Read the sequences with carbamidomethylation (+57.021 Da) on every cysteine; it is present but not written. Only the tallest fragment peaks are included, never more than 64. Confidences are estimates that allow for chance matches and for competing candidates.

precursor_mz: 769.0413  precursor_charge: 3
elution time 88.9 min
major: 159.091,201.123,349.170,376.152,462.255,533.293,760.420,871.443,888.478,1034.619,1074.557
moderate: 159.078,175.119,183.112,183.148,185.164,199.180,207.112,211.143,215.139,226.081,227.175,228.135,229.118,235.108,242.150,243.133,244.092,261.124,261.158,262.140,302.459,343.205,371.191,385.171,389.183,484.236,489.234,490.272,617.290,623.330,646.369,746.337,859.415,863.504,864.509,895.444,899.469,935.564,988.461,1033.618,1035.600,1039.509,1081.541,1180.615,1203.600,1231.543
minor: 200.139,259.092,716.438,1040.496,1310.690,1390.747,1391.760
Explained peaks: y2 262.14 | y3 349.17 | y4 462.26 | y5 533.29 | y6 646.37 | y7 760.42 | y8 888.48 | y9 1074.56 | y10 1203.60 | b2 229.12 | b3 376.15 | b4 489.23 | b5 617.29 | b6 746.34 | b7 859.42 | b8 988.46 | b10 1231.54 | y8-NH3 871.44 | a2 201.12 | internal NL-CO 200.14 | internal EL-CO 215.14 | internal EN-H2O 226.08 | internal NL 228.14 | internal LQ 242.15 | internal EL 243.13 | internal EN 244.09 | internal LM(ox) 261.12 | internal LQE 371.19 | internal M(ox)LQ 389.18 | imm W 159.09
Candidate: DLM(ox)LQELENEWQNLALSDK, very high
Molecular formula: C99H157N25O36S | Precursor error: +3.3 ppm | Share of listed intensity explained: 66% | Bond coverage: 16 of 18 | Observed mass: 2304.102 Da | Stretches of unproven order: D1-L2, D18-K19

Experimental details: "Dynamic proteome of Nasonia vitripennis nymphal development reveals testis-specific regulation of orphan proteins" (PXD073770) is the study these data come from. The biological material was derived from Nasonia vitripennis. Protease: trypsin. The peptides were measured on Q Exactive HF.